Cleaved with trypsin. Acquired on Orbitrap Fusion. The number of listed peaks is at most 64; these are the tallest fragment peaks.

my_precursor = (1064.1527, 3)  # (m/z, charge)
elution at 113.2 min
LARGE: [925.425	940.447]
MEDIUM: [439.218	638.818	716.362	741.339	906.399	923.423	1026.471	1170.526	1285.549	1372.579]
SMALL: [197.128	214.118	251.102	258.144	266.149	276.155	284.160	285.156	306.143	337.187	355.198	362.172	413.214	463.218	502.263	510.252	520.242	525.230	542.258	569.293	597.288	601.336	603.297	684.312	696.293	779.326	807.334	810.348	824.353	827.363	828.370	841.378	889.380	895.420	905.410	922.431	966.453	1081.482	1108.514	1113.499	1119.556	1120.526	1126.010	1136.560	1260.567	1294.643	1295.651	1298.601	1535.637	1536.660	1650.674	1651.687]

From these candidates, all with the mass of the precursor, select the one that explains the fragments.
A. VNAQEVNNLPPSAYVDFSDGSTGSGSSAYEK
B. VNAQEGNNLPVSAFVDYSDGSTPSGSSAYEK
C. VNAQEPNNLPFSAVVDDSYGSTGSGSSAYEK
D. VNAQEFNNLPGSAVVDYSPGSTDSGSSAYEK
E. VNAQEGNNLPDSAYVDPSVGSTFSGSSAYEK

(B)
Ion matches (b and y): 11 for A, 25 for B, 11 for C, 15 for D and 14 for E.

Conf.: 99%
What each peak is:
PV internal: 197.13
b2: 214.12
YS internal: 251.10
y2-18: 258.14
PVS-18 internal: 266.15
y2: 276.16
PVS internal: 284.16
b3: 285.16
SAF internal: 306.14
PVSA internal: 355.20
y7-18^2+: 362.17
b4: 413.21
y3: 439.22
y9^2+: 463.22
PVSAF internal: 502.26
y4: 510.25
b5-17: 525.23
b5: 542.26
y5: 597.29
PVSAFV internal: 601.34
y6: 684.31
b7-17: 696.29
y7: 741.34
b8: 827.36
y8: 828.37
b9-18: 922.43
b9-17: 923.42
y9: 925.43
b9: 940.45
y10: 1026.47
y11: 1113.50
y22^2+: 1126.01
b11: 1136.56
y12: 1170.53
y13: 1285.55
b13: 1294.64
b13 isotope: 1295.65
y14: 1372.58
y15: 1535.64
y16: 1650.67
y16 isotope: 1651.69